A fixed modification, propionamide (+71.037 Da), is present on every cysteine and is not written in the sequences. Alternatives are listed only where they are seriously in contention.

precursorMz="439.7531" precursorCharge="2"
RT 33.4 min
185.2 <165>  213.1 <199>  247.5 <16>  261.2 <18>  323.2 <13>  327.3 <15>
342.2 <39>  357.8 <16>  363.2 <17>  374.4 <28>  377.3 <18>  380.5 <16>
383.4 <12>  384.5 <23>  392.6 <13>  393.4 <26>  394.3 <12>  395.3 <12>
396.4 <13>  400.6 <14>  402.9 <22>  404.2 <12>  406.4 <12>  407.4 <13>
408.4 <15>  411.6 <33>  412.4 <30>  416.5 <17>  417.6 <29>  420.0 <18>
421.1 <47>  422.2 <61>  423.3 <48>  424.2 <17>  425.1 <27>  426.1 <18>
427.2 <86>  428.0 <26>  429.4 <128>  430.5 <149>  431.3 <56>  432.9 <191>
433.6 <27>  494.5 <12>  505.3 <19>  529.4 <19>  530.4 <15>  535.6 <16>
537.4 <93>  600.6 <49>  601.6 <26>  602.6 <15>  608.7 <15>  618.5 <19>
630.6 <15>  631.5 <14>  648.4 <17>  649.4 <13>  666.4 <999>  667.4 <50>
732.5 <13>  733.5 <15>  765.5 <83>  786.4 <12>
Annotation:
y3 374.4
y4 537.4
y5 666.4
y6 765.5
b2 213.1
b3 342.2
a2 185.2
y5 M+1 667.4
Interpretation: IVEYLNK
Confidence: near certain, 99%
Not ruled out: none close
PTMs: none
Molecular formula: C41H67N9O12
Calculated mass: 877.4909 Da
Intensity explained: 50%
Bonds covered: 4 of 6
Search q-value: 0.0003
Source protein: UDP-N-acetylmuramoyl-tripeptide--D-alanyl-D-alanine ligase (murF, Q182Y9)
Residues: 451-457
Precursor neutral mass: 877.492 Da
Stretches of unproven order: L5-K7

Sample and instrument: The sample comes from Clostridioides difficile 630. Sample details: strain: 630Δerm; material: cells; extract: cytosolic protein fraction; medium: brain heart infusion (BHI) complex medium; time: late exponential phase; internal standard: 15N-labelled cells grown on 15N-CDCM. Digestion of the proteins employed trypsin. Fragmentation by CID; spectra measured on LTQ Orbitrap Velos. Expect fragment mass errors of up to 0.5 m/z.